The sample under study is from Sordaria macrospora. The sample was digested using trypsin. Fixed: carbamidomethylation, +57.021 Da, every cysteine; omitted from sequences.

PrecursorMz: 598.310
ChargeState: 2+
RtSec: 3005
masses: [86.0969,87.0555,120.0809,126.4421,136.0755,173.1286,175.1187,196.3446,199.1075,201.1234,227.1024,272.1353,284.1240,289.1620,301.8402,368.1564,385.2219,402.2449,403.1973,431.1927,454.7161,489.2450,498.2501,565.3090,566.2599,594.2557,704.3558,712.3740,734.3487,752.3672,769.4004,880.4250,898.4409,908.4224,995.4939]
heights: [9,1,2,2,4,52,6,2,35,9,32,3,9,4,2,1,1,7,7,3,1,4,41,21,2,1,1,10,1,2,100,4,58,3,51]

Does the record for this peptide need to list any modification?
No modification to report.

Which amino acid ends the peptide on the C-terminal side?
Arginine (R)

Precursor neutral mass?
The calculation (m/z − 1.00728) × 2 returns 1194.605 Da.

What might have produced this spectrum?
SLPEGFYINR
Confidence: 99%

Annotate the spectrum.
- 86.0969: immonium L/I
- 87.0555: immonium N
- 120.0809: immonium F
- 136.0755: immonium Y
- 173.1286: a2
- 175.1187: y1
- 199.1075: int(PE-CO)
- 201.1234: b2
- 227.1024: int(PE)
- 272.1353: y2-NH3
- 284.1240: int(PEG)
- 289.1620: y2
- 385.2219: y3-NH3
- 402.2449: y3
- 431.1927: int(PEGF)
- 489.2450: y8-H2O++
- 498.2501: y8++
- 565.3090: y4
- 594.2557: int(PEGFY)
- 712.3740: y5
- 752.3672: y6-NH3
- 769.4004: y6
- 880.4250: y7-H2O
- 898.4409: y7
- 995.4939: y8

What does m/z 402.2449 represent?
The peak at m/z 402.2449 comes from y3, that is, the last 3 residues (INR), charge 1+.

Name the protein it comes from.
Uncharacterized protein (SMACR_04869, A0A8S9A0G9), residues 398 to 407.